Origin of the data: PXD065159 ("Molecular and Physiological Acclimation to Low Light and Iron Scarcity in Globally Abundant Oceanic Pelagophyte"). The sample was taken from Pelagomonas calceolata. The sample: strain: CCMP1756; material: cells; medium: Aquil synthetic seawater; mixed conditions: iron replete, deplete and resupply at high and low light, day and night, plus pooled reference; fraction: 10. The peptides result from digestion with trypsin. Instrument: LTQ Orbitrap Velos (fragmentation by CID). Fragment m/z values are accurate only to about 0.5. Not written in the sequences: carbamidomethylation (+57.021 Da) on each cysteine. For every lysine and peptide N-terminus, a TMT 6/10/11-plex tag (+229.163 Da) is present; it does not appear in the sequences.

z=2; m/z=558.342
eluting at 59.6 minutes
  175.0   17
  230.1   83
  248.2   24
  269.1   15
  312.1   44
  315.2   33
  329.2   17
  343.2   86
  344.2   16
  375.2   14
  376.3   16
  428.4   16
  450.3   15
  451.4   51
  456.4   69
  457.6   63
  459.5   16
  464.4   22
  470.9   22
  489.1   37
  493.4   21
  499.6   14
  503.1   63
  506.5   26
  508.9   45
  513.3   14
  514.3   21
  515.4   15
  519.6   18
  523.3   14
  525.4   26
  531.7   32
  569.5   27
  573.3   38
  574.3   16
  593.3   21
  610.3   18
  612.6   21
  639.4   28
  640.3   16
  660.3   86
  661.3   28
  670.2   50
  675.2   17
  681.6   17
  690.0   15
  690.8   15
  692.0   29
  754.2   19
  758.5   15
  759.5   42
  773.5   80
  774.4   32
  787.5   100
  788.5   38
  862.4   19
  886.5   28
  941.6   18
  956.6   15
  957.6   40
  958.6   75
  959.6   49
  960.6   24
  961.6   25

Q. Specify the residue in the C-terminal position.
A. Residue: arginine (R).

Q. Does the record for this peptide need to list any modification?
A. No, nothing to report.

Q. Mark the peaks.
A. 175.0 = y1+ +R; 329.2 = y3+ +PG; 573.3 = y5+ +PF; 660.3 = y6+ +S; 773.5 = y7+ +I; 343.2 = b1+ +L; 456.4 = b2+ +I; 787.5 = b5+ +SPF; 941.6 = b7+ +PG; 525.4 = b3-H2O+; 315.2 = a1+; 428.4 = a2+; 574.3 = y5+ isotope; 661.3 = y6+ isotope; 774.4 = y7+ isotope; 788.5 = b5+ isotope

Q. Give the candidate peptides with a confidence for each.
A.
1. LISPFPGR (98%)

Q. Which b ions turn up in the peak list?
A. b1, b2, b5 and b7.

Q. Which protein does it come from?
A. Transaldolase (PECAL_1P19040, A0A8J2S7B9), residues 208 to 215.

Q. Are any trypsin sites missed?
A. The peptide contains none.

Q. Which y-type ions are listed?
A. y1, y3, y5, y6 and y7.